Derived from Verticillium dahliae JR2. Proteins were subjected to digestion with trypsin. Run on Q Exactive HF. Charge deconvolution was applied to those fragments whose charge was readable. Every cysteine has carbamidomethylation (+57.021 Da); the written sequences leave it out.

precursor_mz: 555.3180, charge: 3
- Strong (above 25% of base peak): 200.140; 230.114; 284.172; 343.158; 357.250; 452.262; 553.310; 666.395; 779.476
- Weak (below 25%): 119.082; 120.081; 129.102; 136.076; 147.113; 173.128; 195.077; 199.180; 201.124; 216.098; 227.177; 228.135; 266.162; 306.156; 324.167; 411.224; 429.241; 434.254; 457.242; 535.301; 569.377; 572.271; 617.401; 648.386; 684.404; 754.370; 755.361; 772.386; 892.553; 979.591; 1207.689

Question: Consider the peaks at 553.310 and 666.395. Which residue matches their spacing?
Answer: With a residue mass of 113.084, leucine or isoleucine (L/I) matches the gap of 113.085.

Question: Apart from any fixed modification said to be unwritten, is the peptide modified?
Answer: No reportable modification.

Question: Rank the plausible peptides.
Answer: TQNIDLSLLLTPAHK
Probability: 0.99
Could also be: none

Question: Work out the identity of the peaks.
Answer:
mz,ion
452.26,y4
779.48,y7
666.40,y6
553.31,y5
284.17,y2
230.11,b2
200.14,internal NI-28
892.55,y8
266.16,y2-18
228.14,internal NI
147.11,y1
979.59,y9
754.37,b7-18
129.10,y1-18
306.16,internal PAH
199.18,internal LL-28
648.39,y6-18
572.27,b5
201.12,internal LS
535.30,y5-18
772.39,b7
227.18,internal LL
457.24,b4
434.25,y4-18
755.36,b7-17
173.13,internal LS-28

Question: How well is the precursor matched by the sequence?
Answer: Calculated m/z 555.3174 implies an error of +1.0 ppm.

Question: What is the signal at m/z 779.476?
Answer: m/z: 779.476 | Ion: y7 | Description: the last 7 residues (LLTPAHK), charge 1+

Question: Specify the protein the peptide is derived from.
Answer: Glutamate synthase [NADH] (VDGE_06784, A0A444S7W0), residues 1261 to 1275 (shared; other genes: 1).